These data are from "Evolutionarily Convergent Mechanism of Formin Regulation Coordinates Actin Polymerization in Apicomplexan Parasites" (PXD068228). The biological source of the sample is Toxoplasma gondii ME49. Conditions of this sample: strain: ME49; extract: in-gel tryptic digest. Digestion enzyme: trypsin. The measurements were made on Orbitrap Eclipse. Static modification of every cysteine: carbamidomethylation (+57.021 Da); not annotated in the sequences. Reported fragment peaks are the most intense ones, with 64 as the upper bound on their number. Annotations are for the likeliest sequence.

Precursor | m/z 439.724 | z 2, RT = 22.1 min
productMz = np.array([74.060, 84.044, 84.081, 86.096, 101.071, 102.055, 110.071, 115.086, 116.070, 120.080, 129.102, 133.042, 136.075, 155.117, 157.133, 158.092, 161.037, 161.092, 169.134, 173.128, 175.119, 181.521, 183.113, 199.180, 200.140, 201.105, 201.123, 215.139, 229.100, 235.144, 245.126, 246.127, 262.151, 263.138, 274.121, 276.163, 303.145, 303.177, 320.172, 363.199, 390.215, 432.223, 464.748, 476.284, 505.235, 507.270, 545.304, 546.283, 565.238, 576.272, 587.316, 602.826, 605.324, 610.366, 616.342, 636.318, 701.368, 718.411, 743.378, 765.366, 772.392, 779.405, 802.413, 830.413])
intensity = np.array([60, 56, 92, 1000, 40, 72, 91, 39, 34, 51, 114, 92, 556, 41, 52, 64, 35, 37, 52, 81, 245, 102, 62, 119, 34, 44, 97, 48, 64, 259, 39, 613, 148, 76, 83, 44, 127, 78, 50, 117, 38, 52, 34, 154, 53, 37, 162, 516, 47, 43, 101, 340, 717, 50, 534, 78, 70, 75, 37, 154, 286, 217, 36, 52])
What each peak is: 74.060 imm(T), 84.044 imm(E-H2O), 86.096 imm(L/I), 102.055 imm(E), 133.042 a1, 158.092 y1-NH3, 175.119 y1, 246.127 a2, 274.121 b2, 276.163 y2, 363.199 y3, 476.284 y4, 587.316 y5-H2O, 605.324 y5, 718.411 y6
Putative peptide: CIEISTR
Probability correct: 99%
Theoretical neutral mass: 877.4328 Da
Backbone bonds with an ion: 6 of 6
Protein's organism: Toxoplasma gondii
Residues the ladder does not order: none
Likely also present: VYALEQR, 2+, precursor 439.74. Ions: 263.138 b2, 303.177 y2, 432.223 y3, 545.304 y4, 616.342 y5, 779.405 y6